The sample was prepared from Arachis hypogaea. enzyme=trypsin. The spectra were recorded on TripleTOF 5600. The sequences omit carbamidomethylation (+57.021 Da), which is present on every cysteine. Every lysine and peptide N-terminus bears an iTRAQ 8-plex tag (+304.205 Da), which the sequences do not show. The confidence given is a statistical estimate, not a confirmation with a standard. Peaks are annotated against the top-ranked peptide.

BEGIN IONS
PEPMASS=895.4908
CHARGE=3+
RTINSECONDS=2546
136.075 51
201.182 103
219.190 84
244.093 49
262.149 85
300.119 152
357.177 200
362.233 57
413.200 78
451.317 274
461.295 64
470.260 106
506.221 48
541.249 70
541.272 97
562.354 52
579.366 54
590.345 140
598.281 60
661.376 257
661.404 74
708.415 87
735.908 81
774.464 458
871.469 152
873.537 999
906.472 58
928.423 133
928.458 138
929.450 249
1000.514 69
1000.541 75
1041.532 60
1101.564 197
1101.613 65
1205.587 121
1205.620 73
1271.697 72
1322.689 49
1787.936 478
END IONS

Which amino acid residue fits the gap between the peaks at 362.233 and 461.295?
The distance between the peaks is 99.062, which fits the residue mass of valine (V), 99.068.

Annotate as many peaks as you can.
136.08 imm(Y); 300.12 internal-PSD; 357.18 internal-DLQ; 362.23 b1; 413.20 internal-PSDL; 451.32 y1; 461.30 b2; 562.35 a3; 579.37 y2; 590.35 b3; 598.28 internal-PSDLQG; 661.38 b4; 708.42 y3; 774.46 b5; 871.47 y4; 873.54 b6; 906.47 y13^2; 1000.51 y5; 1101.56 y6; 1271.70 y8

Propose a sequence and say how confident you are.
1. GVEALVPSDLQGLTEYEQK - 0.99

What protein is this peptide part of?
malate dehydrogenase (Ahy_A01g000092, A0A445EJG0), residues 367 to 385.

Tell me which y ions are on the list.
y1, y2, y3, y4, y5, y6, y8 and y13.

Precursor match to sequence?
Theoretical m/z = 895.4916, thus error = -0.9 ppm.